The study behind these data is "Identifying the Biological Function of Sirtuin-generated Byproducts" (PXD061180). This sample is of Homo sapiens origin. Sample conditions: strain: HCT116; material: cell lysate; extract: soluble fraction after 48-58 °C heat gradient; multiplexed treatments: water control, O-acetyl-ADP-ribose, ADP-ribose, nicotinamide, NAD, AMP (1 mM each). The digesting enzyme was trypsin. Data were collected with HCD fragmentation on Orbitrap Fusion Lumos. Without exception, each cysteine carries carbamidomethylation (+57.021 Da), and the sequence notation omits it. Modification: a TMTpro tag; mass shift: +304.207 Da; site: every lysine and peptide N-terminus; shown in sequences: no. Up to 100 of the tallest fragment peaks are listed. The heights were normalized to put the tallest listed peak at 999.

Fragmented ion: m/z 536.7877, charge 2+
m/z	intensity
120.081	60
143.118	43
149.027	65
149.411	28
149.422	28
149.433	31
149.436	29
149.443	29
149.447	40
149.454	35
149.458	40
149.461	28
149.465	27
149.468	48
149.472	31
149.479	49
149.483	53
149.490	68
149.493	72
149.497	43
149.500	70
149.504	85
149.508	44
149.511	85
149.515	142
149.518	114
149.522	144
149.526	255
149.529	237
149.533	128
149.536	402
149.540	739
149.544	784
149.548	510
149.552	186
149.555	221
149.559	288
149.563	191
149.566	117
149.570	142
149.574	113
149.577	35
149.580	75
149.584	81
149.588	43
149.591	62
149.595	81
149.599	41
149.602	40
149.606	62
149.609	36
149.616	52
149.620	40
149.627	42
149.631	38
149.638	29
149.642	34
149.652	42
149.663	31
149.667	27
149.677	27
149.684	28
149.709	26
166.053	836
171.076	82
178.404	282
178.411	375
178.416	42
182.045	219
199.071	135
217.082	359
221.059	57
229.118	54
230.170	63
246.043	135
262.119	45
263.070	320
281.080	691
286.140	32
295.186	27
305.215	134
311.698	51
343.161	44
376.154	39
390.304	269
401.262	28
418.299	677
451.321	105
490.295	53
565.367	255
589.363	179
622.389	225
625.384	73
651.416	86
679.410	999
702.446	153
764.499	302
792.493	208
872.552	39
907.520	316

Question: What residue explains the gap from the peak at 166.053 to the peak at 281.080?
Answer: Gap: 115.027 | Match: aspartate (D) | Residue mass: 115.027

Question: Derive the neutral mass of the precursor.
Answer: M = (m/z − 1.00728) × 2 = 1071.561 Da.

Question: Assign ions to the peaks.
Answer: 679.410 b4 | 166.053 y1 | 281.080 y2 | 418.299 b1 | 217.082 y2-CH4SO | 263.070 y2-H2O | 907.520 b6 | 764.499 a5 | 390.304 a1 | 565.367 b2 | 622.389 b3 | 792.493 b5 | 305.215 tag ion | 651.416 a4 | 120.081 imm(F) | 262.119 internal FGG | 343.161 internal GGLD | 376.154 y3-H2O | 286.140 internal GLD

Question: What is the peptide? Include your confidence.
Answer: IFGGLDM[+15.9949], 0.99

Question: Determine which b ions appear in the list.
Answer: b1, b2, b3, b4, b5 and b6.